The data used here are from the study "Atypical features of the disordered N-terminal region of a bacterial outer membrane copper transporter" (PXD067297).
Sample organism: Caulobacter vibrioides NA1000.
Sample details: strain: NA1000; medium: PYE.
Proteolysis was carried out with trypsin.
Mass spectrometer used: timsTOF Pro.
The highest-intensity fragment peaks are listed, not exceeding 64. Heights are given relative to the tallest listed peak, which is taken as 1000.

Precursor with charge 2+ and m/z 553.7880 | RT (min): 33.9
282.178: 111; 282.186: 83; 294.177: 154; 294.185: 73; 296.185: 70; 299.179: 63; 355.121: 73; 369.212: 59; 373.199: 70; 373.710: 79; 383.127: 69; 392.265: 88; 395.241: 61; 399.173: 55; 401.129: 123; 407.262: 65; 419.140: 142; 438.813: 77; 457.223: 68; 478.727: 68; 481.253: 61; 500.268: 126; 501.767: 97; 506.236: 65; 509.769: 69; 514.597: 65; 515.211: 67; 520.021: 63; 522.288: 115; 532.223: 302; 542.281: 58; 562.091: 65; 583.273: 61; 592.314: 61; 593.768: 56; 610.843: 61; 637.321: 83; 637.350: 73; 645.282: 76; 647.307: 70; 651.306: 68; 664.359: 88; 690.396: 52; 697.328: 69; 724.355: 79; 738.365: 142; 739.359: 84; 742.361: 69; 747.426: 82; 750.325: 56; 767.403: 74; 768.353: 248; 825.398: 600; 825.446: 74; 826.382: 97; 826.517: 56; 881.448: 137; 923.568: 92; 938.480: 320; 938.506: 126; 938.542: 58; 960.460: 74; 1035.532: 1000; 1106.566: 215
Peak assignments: 282.18 = b3, 294.19 = y2, 369.21 = b4, 407.26 = y3, 419.14 = int. STDD, 522.29 = y4, 637.32 = y5, 738.37 = y6, 825.40 = y7, 938.48 = y8, 960.46 = b9, 1035.53 = y9, 1106.57 = precursor
Peptide candidates:
* APISTDDIFK - 99%
PTMs: none
Chemical formula: C50H79N11O17
Calculated monoisotopic mass: 1105.5655 Da
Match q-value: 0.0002
Protein: Glutathione-dependent peroxiredoxin (CCNA_03505, A0A0H3CD91)
Organism: Caulobacter vibrioides